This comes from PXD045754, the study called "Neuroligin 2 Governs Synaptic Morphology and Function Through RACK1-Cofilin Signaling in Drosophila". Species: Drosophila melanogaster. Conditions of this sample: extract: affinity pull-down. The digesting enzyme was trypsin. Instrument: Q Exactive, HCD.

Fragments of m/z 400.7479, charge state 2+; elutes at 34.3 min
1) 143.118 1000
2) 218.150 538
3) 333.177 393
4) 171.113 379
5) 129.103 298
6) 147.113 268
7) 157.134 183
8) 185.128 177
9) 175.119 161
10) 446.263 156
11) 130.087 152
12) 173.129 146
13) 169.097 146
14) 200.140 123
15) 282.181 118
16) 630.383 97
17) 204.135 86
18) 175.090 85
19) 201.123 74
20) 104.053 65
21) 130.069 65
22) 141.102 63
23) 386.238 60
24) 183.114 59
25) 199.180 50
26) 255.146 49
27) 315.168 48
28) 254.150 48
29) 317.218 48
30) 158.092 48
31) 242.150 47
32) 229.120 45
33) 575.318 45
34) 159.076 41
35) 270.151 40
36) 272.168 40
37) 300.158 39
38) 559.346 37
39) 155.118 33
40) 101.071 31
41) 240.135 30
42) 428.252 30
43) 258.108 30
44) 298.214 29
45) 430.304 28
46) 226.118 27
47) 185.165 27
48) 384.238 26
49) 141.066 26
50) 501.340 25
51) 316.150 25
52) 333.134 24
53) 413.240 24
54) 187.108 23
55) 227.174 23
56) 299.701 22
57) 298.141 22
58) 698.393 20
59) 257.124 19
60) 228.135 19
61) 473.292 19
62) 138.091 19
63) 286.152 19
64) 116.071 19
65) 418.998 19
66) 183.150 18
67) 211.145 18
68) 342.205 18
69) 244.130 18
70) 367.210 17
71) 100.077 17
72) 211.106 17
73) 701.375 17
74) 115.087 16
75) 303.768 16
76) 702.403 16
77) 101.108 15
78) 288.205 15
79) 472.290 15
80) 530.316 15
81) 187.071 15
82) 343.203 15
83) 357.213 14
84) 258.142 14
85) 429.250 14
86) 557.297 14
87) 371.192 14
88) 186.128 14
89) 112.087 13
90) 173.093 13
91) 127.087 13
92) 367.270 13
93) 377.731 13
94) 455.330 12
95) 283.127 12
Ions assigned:
  147.113 y1+ +K
  218.150 y2+ +A
  333.177 y3+ +N[+0.9840]
  446.263 y4+ +L
  559.346 y5+ +L
  630.383 y6+ +A
  171.113 b2+ +AV
  242.150 b3+ +A
  129.103 y1-H2O+
  130.087 y1-NH3+
  200.140 y2-H2O+
  201.123 y2-NH3+
  315.168 y3-H2O+
  316.150 y3-NH3+
  428.252 y4-H2O+
  143.118 a2+
  157.134 AL-CO internal
  159.076 N[+0.9840]A-CO internal
  185.128 AL internal
  187.071 N[+0.9840]A internal
  199.180 LL-CO internal
  227.174 LL internal
  229.120 LN[+0.9840] internal
  298.214 ALL internal
  300.158 LN[+0.9840]A internal
  342.205 LLN[+0.9840] internal
  413.240 ALLN[+0.9840] internal
  101.108 K immonium
Suggested sequence: AVALLN[+0.9840]AK, probability 99%
Modified residues: deamidation on N6 | Elemental formula: C36H65N9O11 | Error: +1.1 ppm | Intensity explained: 65% | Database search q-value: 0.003 | From protein: IP17216p (RpL23a, A1A6X4) | Protein's organism: Drosophila melanogaster | Residues the ladder does not order: A1-V2